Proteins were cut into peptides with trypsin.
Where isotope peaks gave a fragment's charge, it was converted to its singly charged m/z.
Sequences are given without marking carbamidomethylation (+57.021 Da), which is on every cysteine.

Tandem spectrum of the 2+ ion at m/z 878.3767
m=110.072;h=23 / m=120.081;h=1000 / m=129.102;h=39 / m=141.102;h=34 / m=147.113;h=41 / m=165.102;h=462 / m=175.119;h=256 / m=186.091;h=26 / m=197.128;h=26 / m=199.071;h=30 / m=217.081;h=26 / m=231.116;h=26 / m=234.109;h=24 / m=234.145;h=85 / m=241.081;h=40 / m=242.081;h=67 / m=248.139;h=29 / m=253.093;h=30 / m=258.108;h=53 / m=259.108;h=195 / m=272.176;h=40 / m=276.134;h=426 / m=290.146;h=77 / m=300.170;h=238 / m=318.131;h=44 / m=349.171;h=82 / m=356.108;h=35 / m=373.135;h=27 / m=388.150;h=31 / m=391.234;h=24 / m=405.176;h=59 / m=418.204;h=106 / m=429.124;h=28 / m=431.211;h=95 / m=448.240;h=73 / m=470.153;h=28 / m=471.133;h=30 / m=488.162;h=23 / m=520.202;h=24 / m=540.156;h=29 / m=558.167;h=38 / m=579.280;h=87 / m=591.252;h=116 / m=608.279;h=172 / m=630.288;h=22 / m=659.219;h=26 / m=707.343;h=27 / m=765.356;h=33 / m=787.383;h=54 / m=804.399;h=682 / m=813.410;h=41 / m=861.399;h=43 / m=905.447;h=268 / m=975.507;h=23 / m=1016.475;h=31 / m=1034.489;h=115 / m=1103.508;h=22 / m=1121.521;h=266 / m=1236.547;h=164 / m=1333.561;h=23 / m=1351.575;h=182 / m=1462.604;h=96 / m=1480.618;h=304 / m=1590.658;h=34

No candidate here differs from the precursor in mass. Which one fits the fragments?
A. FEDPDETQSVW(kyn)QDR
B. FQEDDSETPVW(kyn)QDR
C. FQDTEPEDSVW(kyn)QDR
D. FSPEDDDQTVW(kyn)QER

B, sequence FQEDDSETPVW(kyn)QDR. Per candidate, the matched b and y ions number 5 for A, 15 for B, 7 for C and 1 for D.

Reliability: high, 90%
Ion assignments: 120.08 = immonium F, 175.12 = y1, 197.13 = int(PV), 199.07 = int(SE-H2O), 217.08 = int(SE), 248.14 = a2, 258.11 = int(QE), 259.11 = b2-NH3, 276.13 = b2, 290.15 = y2, 318.13 = int(SET), 373.14 = int(QED), 388.15 = b3-NH3, 405.18 = b3, 418.20 = y3, 488.16 = int(QEDD), 520.20 = b4, 591.25 = y4-NH3, 608.28 = y4, 630.29 = int(PVW(kyn)QD), 707.34 = y5, 804.40 = y6, 905.45 = y7, 1016.48 = y8-H2O, 1034.49 = y8, 1103.51 = y9-H2O, 1121.52 = y9, 1236.55 = y10, 1333.56 = y11-H2O, 1351.58 = y11, 1462.60 = y12-H2O, 1480.62 = y12, 1590.66 = y13-H2O